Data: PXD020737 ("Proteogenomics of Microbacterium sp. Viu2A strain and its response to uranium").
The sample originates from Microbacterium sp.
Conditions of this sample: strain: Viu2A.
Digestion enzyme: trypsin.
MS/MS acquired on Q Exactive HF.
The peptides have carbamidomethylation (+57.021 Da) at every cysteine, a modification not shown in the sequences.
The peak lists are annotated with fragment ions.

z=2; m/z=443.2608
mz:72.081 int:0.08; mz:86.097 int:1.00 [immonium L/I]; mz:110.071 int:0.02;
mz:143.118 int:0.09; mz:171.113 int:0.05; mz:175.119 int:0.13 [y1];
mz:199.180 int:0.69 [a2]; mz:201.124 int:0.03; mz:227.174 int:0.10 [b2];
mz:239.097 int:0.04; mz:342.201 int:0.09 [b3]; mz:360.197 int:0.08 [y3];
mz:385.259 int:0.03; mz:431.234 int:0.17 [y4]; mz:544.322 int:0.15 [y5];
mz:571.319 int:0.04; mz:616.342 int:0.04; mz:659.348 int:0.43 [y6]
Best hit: LIDLAGQR [99%]
Mods: none
Calculated monoisotopic mass: 884.5080 Da
Mass error: -1.0 ppm
Bonds covered: 5 of 7
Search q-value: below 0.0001
Precursor neutral mass: 884.507 Da
Order taken from the database: G6-Q7